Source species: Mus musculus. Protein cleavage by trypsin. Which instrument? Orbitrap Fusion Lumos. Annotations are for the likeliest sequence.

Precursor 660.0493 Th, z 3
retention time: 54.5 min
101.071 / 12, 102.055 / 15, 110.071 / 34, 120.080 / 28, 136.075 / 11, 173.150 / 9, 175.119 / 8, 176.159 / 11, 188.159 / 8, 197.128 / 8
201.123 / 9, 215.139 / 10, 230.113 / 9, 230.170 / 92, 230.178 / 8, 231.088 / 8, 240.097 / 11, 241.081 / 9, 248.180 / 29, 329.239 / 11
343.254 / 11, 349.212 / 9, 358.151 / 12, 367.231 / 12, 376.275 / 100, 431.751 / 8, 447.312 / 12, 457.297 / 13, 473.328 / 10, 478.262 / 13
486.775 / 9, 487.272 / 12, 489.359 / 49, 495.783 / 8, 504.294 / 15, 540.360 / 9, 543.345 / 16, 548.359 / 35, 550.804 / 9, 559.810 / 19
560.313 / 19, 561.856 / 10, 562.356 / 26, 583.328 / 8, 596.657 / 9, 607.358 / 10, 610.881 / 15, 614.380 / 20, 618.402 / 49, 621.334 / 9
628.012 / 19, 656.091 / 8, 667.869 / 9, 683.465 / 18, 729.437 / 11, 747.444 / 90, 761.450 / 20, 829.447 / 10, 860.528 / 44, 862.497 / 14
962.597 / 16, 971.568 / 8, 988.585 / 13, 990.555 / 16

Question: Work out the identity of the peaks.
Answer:
mz,ion
376.28,y1 +K[+229.1629]
489.36,y2 +L
618.40,y3 +E
747.44,y4 +E
860.53,y5 +I
988.59,y6 +Q
543.35,b3 +GK[+229.1629]Q
614.38,b4 +A
761.45,b5 +F
862.50,b6 +T
431.75,b6²⁺
990.56,b7 +Q
495.78,b7²⁺
559.81,b8²⁺ +Q
729.44,y4-H2O
971.57,y6-NH3
486.78,b7-H2O²⁺
487.27,b7-NH3²⁺
550.80,b8-H2O²⁺
230.11,int(TQ)
101.07,immonium Q
102.06,immonium E
120.08,immonium F
230.17,tag ion
560.31,b8²⁺ iso1

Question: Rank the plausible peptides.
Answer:
1) GK[+229.1629]QAFTQQIEELK[+229.1629] - near certain, 99%

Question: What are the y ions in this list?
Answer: y1, y2, y3, y4, y5 and y6.

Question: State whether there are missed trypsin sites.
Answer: Missed after K2; count 1.

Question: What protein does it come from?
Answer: Myosin-2 (Myh2, G3UW82), residues 1311 to 1323; it is shared, with other genes numbering 2.